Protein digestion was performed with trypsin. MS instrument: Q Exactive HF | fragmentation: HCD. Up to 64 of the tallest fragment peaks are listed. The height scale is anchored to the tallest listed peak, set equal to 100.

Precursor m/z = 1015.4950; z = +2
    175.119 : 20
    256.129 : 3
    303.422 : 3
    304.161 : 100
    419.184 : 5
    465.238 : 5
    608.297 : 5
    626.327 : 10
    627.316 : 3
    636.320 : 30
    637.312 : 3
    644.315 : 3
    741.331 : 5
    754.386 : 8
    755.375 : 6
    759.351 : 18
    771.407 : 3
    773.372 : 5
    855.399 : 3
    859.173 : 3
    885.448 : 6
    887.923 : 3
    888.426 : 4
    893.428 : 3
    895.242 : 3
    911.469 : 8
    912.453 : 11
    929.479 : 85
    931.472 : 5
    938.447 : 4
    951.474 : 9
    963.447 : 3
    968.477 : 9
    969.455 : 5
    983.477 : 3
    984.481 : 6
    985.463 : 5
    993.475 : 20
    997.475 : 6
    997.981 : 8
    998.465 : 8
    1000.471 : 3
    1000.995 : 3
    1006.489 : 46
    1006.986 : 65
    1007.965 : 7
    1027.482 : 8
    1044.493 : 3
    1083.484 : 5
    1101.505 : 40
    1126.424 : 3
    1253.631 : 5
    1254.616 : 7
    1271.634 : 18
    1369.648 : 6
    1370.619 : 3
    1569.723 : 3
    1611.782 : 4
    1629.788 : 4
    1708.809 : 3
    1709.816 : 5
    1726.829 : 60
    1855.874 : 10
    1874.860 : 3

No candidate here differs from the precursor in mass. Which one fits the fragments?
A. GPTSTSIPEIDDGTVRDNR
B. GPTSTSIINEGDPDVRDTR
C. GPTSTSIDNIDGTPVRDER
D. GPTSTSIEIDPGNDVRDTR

Which one? C, GPTSTSIDNIDGTPVRDER.

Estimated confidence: 99%
Peak annotations:
175.119 y1
304.161 y2
419.184 y3
771.407 y6
929.479 y8
1044.493 y9
1271.634 y11
636.320 y11^2
887.923 y16^2
938.447 y17^2
256.129 b3
644.315 b7
759.351 b8
1101.505 b11
1611.782 b16
1726.829 b17
1855.874 b18
754.386 y6-NH3
911.469 y8-H2O
912.453 y8-NH3
1027.482 y9-NH3
1253.631 y11-H2O
1254.616 y11-NH3
627.316 y11-H2O^2
1369.648 y12-NH3
1569.723 y14-NH3
741.331 b8-H2O
855.399 b9-H2O
968.477 b10-H2O
969.455 b10-NH3
1083.484 b11-H2O
1708.809 b17-H2O
1709.816 b17-NH3
1006.489 precursor-H2O^2
1006.986 precursor-NH3^2
888.426 y16^2 13C